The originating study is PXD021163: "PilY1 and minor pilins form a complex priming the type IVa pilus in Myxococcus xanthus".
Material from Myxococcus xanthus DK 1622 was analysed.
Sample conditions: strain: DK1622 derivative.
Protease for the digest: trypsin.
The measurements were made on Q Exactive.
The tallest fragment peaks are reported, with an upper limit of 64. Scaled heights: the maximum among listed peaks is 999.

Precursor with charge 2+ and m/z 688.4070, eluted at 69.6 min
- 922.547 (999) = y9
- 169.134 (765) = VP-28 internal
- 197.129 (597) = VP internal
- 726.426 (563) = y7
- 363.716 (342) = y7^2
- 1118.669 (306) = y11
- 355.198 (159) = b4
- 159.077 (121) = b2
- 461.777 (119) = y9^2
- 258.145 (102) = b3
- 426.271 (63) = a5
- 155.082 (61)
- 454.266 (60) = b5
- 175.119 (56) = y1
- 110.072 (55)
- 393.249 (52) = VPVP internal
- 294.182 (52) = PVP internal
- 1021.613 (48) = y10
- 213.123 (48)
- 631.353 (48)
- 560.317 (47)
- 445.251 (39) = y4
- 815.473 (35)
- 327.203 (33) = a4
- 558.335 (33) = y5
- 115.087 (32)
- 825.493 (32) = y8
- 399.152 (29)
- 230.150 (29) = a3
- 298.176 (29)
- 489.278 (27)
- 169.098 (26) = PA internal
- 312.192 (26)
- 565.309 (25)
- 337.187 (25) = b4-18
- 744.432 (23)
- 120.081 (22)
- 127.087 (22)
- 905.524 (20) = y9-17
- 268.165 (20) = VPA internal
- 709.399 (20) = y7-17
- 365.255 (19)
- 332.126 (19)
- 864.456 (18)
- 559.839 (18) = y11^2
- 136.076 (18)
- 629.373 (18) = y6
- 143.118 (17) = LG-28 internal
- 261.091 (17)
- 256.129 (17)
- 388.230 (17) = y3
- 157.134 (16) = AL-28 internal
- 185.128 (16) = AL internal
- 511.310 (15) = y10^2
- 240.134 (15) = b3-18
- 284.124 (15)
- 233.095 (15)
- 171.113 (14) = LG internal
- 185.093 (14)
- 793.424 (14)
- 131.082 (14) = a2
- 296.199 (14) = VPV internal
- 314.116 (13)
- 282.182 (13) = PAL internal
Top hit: TGVPVPVPALGVNR (confidence 99%)
PTMs: none
Formula: C62H106N18O17
Precursor error: +0.8 ppm
Organism: Myxococcus xanthus
Neutral mass: 1374.799 Da
Residues whose order the peaks leave open: T1-G2, V12-N13